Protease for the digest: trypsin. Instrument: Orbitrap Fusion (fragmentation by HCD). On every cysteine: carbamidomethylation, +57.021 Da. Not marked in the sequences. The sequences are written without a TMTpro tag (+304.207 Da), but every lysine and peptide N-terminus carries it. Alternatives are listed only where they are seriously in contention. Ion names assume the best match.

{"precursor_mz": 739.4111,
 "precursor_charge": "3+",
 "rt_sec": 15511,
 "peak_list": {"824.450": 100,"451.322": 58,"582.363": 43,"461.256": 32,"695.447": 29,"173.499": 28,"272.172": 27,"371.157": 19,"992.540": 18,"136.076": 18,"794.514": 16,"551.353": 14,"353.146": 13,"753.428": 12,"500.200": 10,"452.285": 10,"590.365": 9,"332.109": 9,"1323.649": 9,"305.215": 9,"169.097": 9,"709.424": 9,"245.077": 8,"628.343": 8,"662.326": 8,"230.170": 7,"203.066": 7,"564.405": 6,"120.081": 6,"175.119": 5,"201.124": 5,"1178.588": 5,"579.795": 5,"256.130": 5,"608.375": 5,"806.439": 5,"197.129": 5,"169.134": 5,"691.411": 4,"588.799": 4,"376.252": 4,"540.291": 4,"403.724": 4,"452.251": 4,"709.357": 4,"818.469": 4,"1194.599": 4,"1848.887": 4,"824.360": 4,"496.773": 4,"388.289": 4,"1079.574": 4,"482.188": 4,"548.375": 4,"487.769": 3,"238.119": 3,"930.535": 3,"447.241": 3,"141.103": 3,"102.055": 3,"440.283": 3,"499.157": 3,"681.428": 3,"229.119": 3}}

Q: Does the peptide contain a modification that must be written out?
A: No reportable modification.

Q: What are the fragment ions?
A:
y_1 +K: 451.322
y_2 +M: 582.363
y_3 +L: 695.447
y_4 +V: 794.514
b_1 +F: 452.285
b_2 +V: 551.353
b_3 +G: 608.375
b_4 +T: 709.424
b_5 +D: 824.450
b_7 +PA: 992.540
b_8 +S: 1079.574
b_9 +D: 1194.599
b_10 +E: 1323.649
b_3-H2O: 590.365
b_4-H2O: 691.411
b_5-H2O: 806.439
a_4: 681.428
internal-PA-CO: 141.103
internal-PA: 169.097
internal-EV-CO: 201.124
internal-SD: 203.066
internal-EV: 229.119
internal-PAS-H2O: 238.119
internal-DE: 245.077
internal-PAS: 256.130
internal-SDE: 332.109
internal-GTDP: 371.157
internal-PASDE: 500.200
imm(E): 102.055
imm(F): 120.081
intact tag: 305.215

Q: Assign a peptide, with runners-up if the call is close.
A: FVGTDPASDEVVLMK
Confidence: 99%